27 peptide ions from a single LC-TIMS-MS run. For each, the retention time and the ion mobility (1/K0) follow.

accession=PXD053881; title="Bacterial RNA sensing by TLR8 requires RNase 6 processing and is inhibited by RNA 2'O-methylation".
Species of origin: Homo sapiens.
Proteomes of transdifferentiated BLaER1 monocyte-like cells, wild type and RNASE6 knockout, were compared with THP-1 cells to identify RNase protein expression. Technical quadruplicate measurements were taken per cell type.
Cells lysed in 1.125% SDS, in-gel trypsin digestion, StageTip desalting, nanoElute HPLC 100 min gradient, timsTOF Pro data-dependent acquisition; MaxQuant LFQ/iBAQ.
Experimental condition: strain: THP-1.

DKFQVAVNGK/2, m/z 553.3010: 15.8 min, 1/K0 0.869
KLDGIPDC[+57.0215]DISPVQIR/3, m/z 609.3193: 61.2 min, 1/K0 0.803
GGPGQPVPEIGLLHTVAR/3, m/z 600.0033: 63.8 min, 1/K0 0.855
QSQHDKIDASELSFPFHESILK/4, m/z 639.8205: 68.2 min, 1/K0 0.926
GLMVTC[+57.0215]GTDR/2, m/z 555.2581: 21.4 min, 1/K0 0.883
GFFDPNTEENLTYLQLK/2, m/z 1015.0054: 83.3 min, 1/K0 1.203
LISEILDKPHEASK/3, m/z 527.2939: 30.4 min, 1/K0 0.848
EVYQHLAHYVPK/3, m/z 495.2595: 29.7 min, 1/K0 0.814
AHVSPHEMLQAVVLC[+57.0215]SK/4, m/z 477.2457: 53.0 min, 1/K0 0.790
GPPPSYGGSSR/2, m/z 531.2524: 7.4 min, 1/K0 0.838
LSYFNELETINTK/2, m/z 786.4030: 69.7 min, 1/K0 1.039
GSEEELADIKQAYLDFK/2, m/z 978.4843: 73.3 min, 1/K0 1.204
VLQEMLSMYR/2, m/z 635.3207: 64.8 min, 1/K0 0.947
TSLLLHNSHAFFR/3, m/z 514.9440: 42.9 min, 1/K0 0.820
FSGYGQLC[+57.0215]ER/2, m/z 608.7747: 29.9 min, 1/K0 0.907
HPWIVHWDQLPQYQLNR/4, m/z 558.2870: 70.7 min, 1/K0 0.847
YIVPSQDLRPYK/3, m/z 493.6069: 41.3 min, 1/K0 0.815
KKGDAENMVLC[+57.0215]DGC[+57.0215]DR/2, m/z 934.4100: 16.6 min, 1/K0 1.091
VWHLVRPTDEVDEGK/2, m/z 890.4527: 35.6 min, 1/K0 1.104
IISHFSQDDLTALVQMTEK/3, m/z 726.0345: 79.7 min, 1/K0 0.913
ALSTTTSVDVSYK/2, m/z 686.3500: 19.3 min, 1/K0 0.966
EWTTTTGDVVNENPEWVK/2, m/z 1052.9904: 64.4 min, 1/K0 1.178
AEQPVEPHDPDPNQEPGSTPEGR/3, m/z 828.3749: 22.4 min, 1/K0 0.880
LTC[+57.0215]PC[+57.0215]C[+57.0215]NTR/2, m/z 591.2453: 8.4 min, 1/K0 0.882
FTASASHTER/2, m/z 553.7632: 5.8 min, 1/K0 0.904
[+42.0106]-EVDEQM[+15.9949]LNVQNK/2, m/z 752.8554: 34.0 min, 1/K0 0.994
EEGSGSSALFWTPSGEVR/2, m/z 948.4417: 67.3 min, 1/K0 1.091